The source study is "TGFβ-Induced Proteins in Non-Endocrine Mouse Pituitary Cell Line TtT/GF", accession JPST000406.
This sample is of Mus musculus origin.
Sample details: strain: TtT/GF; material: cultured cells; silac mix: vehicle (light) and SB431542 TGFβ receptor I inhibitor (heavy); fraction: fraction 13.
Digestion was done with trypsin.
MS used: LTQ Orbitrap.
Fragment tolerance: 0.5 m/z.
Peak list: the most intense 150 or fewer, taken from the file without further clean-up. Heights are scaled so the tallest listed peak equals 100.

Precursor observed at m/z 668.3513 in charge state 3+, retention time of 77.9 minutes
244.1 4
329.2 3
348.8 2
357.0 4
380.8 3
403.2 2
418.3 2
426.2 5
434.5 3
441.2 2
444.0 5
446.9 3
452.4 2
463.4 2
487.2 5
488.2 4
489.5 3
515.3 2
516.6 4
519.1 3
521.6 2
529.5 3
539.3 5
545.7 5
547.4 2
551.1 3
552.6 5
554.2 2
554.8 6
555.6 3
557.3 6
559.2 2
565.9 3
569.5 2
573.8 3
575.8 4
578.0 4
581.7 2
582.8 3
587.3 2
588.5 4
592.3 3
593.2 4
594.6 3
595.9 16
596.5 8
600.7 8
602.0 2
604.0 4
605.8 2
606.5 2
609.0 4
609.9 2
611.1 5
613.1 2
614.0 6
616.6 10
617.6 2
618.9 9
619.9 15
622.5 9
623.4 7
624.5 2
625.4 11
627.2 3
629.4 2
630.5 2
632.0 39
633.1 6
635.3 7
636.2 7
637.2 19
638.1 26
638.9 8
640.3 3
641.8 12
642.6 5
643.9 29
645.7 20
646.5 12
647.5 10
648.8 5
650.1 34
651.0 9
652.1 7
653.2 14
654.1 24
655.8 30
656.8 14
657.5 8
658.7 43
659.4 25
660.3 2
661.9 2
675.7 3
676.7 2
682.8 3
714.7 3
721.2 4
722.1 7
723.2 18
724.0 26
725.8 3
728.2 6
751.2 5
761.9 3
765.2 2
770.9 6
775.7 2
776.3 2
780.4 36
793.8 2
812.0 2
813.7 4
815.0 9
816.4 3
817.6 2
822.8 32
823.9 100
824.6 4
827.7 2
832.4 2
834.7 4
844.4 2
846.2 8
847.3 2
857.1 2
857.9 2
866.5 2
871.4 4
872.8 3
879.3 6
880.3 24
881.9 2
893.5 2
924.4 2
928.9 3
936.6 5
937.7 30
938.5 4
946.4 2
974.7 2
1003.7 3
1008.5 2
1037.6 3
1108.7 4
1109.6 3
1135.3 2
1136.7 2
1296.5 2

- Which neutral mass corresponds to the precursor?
  2002.032 Da, calculated as (m/z − 1.00728) × 3.

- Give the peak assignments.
  403.2: y3+ +YSK[+6.0201] | 653.2: y5+ +LH | 616.6: y11++ | 780.4: y14++ +LVD | 823.9: y15++ +S | 880.3: y16++ +L | 937.7: y17++ +D | 357.0: b4+ | 444.0: b5+ +S | 557.3: b6+ +L | 815.0: y15-H2O++ | 638.1: b7-H2O+ | 723.2: b15-H2O++

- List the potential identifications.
  GADLSLVDSLGHNALHYSK[+6.0201] [high, 99%]

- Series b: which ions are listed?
  b4, b5 and b6.

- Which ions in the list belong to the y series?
  y3, y5, y11, y14, y15, y16 and y17.